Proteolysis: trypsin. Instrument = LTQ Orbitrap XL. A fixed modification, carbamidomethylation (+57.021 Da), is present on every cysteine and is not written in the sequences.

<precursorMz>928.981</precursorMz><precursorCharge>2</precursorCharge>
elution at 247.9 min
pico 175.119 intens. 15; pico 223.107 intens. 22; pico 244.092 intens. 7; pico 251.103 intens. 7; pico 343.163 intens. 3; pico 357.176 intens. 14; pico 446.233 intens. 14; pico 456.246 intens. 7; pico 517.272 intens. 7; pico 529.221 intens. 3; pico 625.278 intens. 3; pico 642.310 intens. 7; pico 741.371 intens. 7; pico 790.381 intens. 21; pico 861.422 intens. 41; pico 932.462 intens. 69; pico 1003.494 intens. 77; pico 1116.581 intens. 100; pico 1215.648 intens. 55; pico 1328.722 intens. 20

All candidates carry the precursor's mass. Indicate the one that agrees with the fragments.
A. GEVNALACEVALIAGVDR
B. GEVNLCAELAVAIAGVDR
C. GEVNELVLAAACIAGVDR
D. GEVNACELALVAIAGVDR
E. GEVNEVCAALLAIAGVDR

Candidate C: GEVNELVLAAACIAGVDR. The b and y ions that match come to 3 for A, 3 for B, 13 for C, 3 for D and 5 for E.

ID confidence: 99%
Peaks accounted for: 175.119 y1, 446.233 y4, 517.272 y5, 790.381 y7, 861.422 y8, 932.462 y9, 1003.494 y10, 1116.581 y11, 1215.648 y12, 1328.722 y13, 529.221 b5, 642.310 b6, 741.371 b7, 625.278 b6-NH3, 244.092 internal-NE, 343.163 internal-EVN, 357.176 internal-NEL, 456.246 internal-VNEL